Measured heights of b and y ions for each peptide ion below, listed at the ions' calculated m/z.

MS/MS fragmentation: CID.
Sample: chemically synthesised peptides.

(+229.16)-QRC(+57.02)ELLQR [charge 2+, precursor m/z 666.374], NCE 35
```
- 303.178 | 0.050 y2
- 358.229 | 0.110 b1
- 402.205 | 0.120 b4(2+)
- 416.262 | 0.070 y3
- 458.747 | 0.090 b5(2+)
- 487.764 | 0.080 y7(2+)
- 514.330 | 0.220 b2
- 515.289 | 0.200 b6(2+)
- 529.346 | 1.000 y4
- 579.319 | 0.570 b7(2+)
- 674.361 | 0.050 b3
- 803.403 | 0.580 b4
- 818.419 | 0.260 y6
- 916.487 | 0.090 b5
- 974.520 | 0.040 y7
- 1029.571 | 0.190 b6
- 1157.630 | 0.690 b7
```

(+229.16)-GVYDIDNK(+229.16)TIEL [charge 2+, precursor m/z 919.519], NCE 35
```
- 287.192 | 0.030 b1
- 386.260 | 0.070 b2
- 549.323 | 0.050 b3
- 664.350 | 0.530 b4
- 682.385 | 0.180 b8(2+)
- 732.909 | 0.220 b9(2+)
- 776.427 | 0.050 y11(2+)
- 777.434 | 0.070 b5
- 789.451 | 0.320 b10(2+)
- 832.534 | 0.060 y5
- 853.972 | 1.000 b11(2+)
- 892.461 | 0.490 b6
- 946.577 | 0.450 y6
- 1006.504 | 0.040 b7
- 1061.604 | 0.100 y7
- 1174.688 | 0.330 y8
- 1289.715 | 0.070 y9
- 1452.778 | 0.080 y10
- 1551.847 | 0.020 y11
```

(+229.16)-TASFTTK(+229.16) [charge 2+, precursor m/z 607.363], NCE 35
```
- 331.218 | 0.450 b1
- 376.276 | 0.670 y1
- 402.255 | 0.470 b2
- 442.258 | 0.060 y6(2+)
- 477.323 | 0.460 y2
- 489.287 | 0.540 b3
- 578.371 | 0.850 y3
- 636.355 | 0.380 b4
- 725.440 | 0.590 y4
- 737.403 | 0.300 b5
- 812.472 | 0.970 y5
- 838.451 | 0.230 b6
- 883.509 | 1.000 y6
```

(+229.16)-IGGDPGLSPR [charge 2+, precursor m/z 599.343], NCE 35
```
- 343.254 | 0.020 b1
- 572.324 | 0.960 b4
- 626.362 | 1.000 y6
- 839.482 | 0.010 b7
- 855.432 | 0.020 y9
- 926.514 | 0.010 b8
```